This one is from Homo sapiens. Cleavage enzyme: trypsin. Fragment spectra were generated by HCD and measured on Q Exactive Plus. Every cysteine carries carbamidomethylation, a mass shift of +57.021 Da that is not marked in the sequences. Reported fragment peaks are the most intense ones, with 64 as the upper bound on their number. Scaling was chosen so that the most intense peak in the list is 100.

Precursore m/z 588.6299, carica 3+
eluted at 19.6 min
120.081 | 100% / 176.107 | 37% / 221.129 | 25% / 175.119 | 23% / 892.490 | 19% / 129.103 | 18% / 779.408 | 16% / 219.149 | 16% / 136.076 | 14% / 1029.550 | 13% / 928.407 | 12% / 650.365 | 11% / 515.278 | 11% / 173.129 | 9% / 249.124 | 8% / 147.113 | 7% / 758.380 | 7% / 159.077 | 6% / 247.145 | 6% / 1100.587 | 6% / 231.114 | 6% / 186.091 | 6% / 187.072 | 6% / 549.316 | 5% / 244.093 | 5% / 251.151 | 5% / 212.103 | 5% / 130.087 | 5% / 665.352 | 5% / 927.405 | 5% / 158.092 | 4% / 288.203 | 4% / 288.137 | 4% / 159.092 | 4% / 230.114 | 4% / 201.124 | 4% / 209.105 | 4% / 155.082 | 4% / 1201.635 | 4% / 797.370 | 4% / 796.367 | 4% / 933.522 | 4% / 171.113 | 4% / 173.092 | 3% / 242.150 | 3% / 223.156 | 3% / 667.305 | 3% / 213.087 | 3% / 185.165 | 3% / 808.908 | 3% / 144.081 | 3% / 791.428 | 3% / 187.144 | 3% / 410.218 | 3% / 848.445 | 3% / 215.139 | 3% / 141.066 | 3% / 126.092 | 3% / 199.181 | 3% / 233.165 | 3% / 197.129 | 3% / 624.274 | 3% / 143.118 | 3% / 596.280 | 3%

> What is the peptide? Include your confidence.
FTGEGATAHLETGGFIR, 99%

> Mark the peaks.
175.119 y1
288.203 y2
549.316 y5
650.365 y6
779.408 y7
892.490 y8
1029.550 y9
515.278 y9++
1100.587 y10
1201.635 y11
665.352 y13++
758.380 y15++
808.908 y16++
249.124 b2
158.092 y1-NH3
231.114 b2-H2O
288.137 b3-H2O
221.129 a2
141.066 internal-TG-H2O
155.082 internal-AT-H2O
159.077 internal-TG
173.092 internal-AT
187.072 internal-GE
209.105 internal-AH
212.103 internal-GAT-H2O
223.156 internal-HL-CO
230.114 internal-GAT
244.093 internal-GEG
251.151 internal-HL
120.081 F immonium

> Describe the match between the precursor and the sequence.
Against the calculated m/z of 588.6286, the error is +2.3 ppm.

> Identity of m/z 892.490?
m/z 892.490 corresponds to y8, i.e. the last 8 residues (LETGGFIR), charge 1+.